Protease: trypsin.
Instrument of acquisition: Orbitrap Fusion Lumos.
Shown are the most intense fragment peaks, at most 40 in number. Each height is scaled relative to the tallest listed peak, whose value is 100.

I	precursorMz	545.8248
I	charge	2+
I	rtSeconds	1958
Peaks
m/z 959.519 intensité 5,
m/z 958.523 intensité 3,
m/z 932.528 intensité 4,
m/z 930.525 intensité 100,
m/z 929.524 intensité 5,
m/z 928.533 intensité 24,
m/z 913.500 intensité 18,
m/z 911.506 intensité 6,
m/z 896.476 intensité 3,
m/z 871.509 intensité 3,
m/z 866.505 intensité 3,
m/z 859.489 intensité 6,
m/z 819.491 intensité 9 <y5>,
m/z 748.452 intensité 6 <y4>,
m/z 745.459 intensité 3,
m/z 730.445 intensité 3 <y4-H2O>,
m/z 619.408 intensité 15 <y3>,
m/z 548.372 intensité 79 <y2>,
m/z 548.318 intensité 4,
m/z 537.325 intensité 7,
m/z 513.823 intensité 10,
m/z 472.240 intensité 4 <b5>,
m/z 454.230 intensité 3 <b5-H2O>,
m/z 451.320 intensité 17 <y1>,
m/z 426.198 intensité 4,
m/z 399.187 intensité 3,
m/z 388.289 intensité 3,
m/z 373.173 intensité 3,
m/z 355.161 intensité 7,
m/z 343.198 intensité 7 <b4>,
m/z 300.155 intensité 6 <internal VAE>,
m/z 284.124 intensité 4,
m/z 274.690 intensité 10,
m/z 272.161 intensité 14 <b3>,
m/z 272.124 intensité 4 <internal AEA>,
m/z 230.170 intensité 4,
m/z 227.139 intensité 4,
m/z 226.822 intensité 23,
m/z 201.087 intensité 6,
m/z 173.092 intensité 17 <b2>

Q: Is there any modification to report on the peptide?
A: Yes, this peptide has a TMTpro tag on K8.

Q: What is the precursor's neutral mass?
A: Using (m/z − 1.00728) × 2, the mass is 1089.635 Da.

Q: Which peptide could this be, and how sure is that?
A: TAVAEAPK(+304.21) [near certain, 99%]

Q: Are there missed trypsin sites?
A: Count: 0.

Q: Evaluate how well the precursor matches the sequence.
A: Expected m/z 545.8250; deviation -0.4 ppm.

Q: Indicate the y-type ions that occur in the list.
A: y1, y2, y3, y4 and y5.

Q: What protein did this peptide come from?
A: Adventurous gliding motility protein T (aglT, Q6MPL6), residues 30 to 37.